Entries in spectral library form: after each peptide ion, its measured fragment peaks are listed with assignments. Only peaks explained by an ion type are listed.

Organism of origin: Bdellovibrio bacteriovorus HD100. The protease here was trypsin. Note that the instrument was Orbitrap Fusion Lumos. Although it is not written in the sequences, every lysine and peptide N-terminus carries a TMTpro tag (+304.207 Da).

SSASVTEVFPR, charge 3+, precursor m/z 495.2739
637.346 ... 100 b4+ / 748.397 ... 84 y6+ / 518.308 ... 78 y4+ / 619.336 ... 73 b4-H2O+ / 550.315 ... 55 b3+
647.350 ... 53 y5+ / 419.239 ... 43 y3+ / 479.278 ... 32 b2+ / 272.172 ... 26 y2+ / 255.145 ... 26 y2-NH3+
175.119 ... 19 y1+ / 736.414 ... 19 b5+ / 231.097 ... 14 int. TE / 203.103 ... 13 int. TE-CO / 461.270 ... 13 b2-H2O+
402.212 ... 12 y3-NH3+ / 392.246 ... 12 b1+ / 522.320 ... 12 a3+ / 609.355 ... 11 a4+ / 718.406 ... 10 b5-H2O+
330.165 ... 10 int. VTE / 629.342 ... 9 y5-H2O+ / 708.423 ... 8 a5+ / 120.081 ... 8 imm(F) / 819.452 ... 7 b6-H2O+
213.086 ... 6 int. TE-H2O / 847.463 ... 5 y7+ / 305.215 ... 5 tag ion / 934.500 ... 5 y8+
How sure: near certain

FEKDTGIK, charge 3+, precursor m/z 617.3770
722.472 ... 100 y4+ / 451.321 ... 90 y1+ / 564.831 ... 71 b4++ / 837.493 ... 60 y5+ / 621.425 ... 53 y3+
452.284 ... 40 b1+ / 700.908 ... 39 b7++ isotope / 581.325 ... 37 b2+ / 305.214 ... 36 tag ion / 700.410 ... 35 b7++
699.926 ... 25 y7++ / 644.367 ... 24 b6++ isotope / 635.405 ... 23 y6++ / 643.864 ... 22 b6++ / 1128.657 ... 16 b4+
564.403 ... 15 y2+ / 424.291 ... 11 a1+ / 507.318 ... 10 b3++
How sure: near certain

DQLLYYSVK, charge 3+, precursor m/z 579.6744
451.320 ... 100 y1+ / 661.383 ... 72 b3+ / 774.467 ... 53 b4+ / 136.075 ... 43 imm(Y) / 548.298 ... 33 b2+
637.418 ... 33 y3+ / 305.213 ... 26 tag ion / 550.386 ... 20 y2+ / 937.532 ... 16 b5+ / 420.242 ... 13 b1+
800.480 ... 11 y4+ / 633.388 ... 10 a3+ / 520.303 ... 6 a2+ / 782.471 ... 5 y4-H2O+ / 963.554 ... 5 y5+
How sure: near certain

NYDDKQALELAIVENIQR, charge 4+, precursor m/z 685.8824
722.389 ... 100 b7++ / 843.453 ... 95 b9++ / 622.840 ... 66 b5++ / 758.413 ... 63 y6+ / 871.499 ... 53 y7+
659.346 ... 48 y5+ / 565.298 ... 39 b2-NH3+ / 936.010 ... 34 b11++ isotope / 942.535 ... 32 y8+ / 935.514 ... 27 b11++
697.343 ... 26 b3+ / 419.257 ... 25 b1+ / 778.927 ... 25 b8++ / 530.302 ... 21 y4+ / 899.994 ... 20 b10++
175.118 ... 15 y1+
How sure: near certain